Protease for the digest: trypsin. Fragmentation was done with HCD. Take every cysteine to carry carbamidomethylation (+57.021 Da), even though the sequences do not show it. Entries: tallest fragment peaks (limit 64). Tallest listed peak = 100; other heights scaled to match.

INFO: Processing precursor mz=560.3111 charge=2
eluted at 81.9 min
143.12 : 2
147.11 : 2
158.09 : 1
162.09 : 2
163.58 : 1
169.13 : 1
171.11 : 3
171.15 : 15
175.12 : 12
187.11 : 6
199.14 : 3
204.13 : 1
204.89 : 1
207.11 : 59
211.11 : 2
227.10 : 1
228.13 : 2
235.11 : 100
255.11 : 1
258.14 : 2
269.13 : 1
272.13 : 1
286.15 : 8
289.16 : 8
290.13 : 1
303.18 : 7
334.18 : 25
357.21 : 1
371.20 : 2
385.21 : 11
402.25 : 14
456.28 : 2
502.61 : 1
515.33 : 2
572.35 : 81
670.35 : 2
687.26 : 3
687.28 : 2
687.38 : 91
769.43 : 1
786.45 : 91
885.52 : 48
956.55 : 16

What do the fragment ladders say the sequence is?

For the precursor at m/z 560.3111 in charge state 2+, the neutral mass is 1118.608 Da.

y series, read from the C-terminus, beginning at water plus a proton (19.018):
y1 175.12: +156.10 = R
y2 303.18: +128.06 = Q
y3 402.25: +99.07 = V
y4 515.33: +113.08 = L/I
y5 572.35: +57.02 = G
y6 687.38: +115.03 = D
y7 786.45: +99.07 = V
y8 885.52: +99.07 = V
y9 956.55: +71.03 = A
Whole peptide (MH+) minus the last y ion: 163.06 = Y

b ions in order from the N-terminus, measured from a proton (1.007):
b2 235.11: +234.10 = a gap, perhaps A + Y, or F + S, or H + P
b3 334.18: +99.07 = V

The peptide in the match is YAVVDGIVQR, at 1118.608 Da by calculation. These steps cannot tell L from I.

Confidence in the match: almost certain
Marked peaks: internal-AV-CO 143.12, y1-NH3 158.09, internal-AV 171.11, internal-VV-CO 171.15, y1 175.12, internal-VV 199.14, a2 207.11, internal-VQ 228.13, b2 235.11, internal-VDG 272.13, y2-NH3 286.15, y2 303.18, b3 334.18, y3 402.25, y4 515.33, y5 572.35, y6-NH3 670.35, y6 687.38, y7 786.45, y8 885.52, y9 956.55